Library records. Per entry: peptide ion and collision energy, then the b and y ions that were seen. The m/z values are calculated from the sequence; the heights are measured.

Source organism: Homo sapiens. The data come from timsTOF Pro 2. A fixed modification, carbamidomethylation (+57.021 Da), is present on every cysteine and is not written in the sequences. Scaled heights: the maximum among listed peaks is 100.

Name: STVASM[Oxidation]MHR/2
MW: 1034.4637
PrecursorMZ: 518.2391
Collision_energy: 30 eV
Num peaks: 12
288.155 11 b3
312.178 16 y2
359.193 15 b4
443.218 23 y3
446.225 5 b5
590.254 25 y4
593.260 7 b6
677.286 61 y5
748.323 100 y6
847.391 43 y7
861.359 10 b8
948.439 7 y8

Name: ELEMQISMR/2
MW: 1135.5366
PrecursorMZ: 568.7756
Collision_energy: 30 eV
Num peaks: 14
243.134 16 b2
306.159 29 y2
372.177 31 b3
393.191 100 y3
503.217 31 b4
506.276 55 y4
631.276 24 b5
634.334 96 y5
744.360 43 b6
765.375 96 y6
831.392 12 b7
894.417 83 y7
962.432 14 b8
1007.501 13 y8

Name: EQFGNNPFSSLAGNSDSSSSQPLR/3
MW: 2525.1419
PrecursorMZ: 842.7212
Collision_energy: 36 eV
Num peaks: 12
385.256 100 y3
589.276 65 y11 2+
653.305 60 y13 2+
690.284 36 b6
861.442 63 y8
918.940 46 y18 2+
934.405 47 b8
976.469 61 y9
1021.437 80 b9
1032.983 52 y20 2+
1234.566 33 y12
1305.603 12 y13

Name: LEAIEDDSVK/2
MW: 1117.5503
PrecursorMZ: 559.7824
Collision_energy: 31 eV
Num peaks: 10
243.134 90 b2
333.213 66 y3
427.255 55 b4
448.240 13 y4
563.267 23 y5
692.310 79 y6
805.394 100 y7
876.431 82 y8
972.452 29 b9
1005.474 25 y9

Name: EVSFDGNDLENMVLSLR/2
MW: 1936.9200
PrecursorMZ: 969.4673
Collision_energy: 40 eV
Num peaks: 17
288.203 46 y2
375.235 61 y3
488.319 90 y4
578.246 80 b5
587.388 60 y5
718.428 68 y6
749.310 40 b7
832.471 100 y7
864.337 40 b8
961.514 54 y8
1074.598 23 y9
1106.464 79 b10
1189.625 39 y10
1303.667 38 y11
1360.689 10 y12
1450.615 24 b13
1475.716 28 y13

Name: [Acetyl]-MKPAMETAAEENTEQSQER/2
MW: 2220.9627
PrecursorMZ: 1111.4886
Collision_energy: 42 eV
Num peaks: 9
432.220 53 y3
470.243 36 b4
647.311 100 y5
730.326 53 b6
776.353 24 y6
973.448 51 b9
1102.491 60 b10
1391.603 27 y12
1492.651 59 y13

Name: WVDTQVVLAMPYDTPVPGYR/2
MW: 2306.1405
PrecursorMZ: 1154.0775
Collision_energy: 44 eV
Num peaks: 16
286.155 100 b2
338.182 57 y2
492.257 81 y4
688.378 81 y6
729.357 61 b6
789.425 31 y7
828.425 60 b7
904.452 53 y8
941.509 48 b8
1012.546 34 b9
1143.587 44 b10
1164.568 34 y10
1295.609 100 y11
1366.646 27 y12
1578.798 24 y14
1677.867 35 y15

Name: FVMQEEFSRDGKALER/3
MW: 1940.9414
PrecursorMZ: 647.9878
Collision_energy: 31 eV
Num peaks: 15
247.144 13 b2
472.767 19 y8 2+
488.283 15 y4
516.283 20 y9 2+
589.817 11 y10 2+
616.378 11 y5
635.286 18 b5
654.339 16 y11 2+
673.399 22 y6
718.860 16 y12 2+
782.889 81 y13 2+
788.426 17 y7
848.410 100 y14 2+
897.944 18 y15 2+
1307.670 3 y11